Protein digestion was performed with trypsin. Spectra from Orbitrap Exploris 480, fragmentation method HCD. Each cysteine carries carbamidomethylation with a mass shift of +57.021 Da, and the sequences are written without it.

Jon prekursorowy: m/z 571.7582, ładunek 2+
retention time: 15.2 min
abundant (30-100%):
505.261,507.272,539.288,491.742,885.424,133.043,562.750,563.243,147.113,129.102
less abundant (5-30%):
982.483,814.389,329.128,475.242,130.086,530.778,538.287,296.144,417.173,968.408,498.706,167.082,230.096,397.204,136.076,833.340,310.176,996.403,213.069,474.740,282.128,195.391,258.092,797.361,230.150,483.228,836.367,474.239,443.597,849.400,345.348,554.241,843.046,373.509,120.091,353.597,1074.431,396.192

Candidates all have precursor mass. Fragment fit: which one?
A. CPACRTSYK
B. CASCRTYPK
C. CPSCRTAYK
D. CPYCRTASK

Option: A; peptide: CPACRTSYK. Counting the matched b and y ions gives 12 for A, 5 for B, 10 for C and 7 for D.

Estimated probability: 99%
Annotated peaks:
| m/z | ion |
|---|---|
| 491.74 | y8^2 |
| 885.42 | y7 |
| 133.04 | a1 |
| 562.75 | parent-H2O^2 |
| 563.24 | parent-NH3^2 |
| 147.11 | y1 |
| 129.10 | y1-H2O |
| 982.48 | y8 |
| 814.39 | y6 |
| 329.13 | b3 |
| 130.09 | y1-NH3 |
| 417.17 | b7^2 |
| 968.41 | a8 |
| 498.71 | b8^2 |
| 230.10 | a2 |
| 136.08 | Imm-Y |
| 833.34 | b7 |
| 310.18 | y2 |
| 996.40 | b8 |
| 258.09 | b2 |
| 797.36 | y6-NH3 |
| 483.23 | y8-NH3^2 |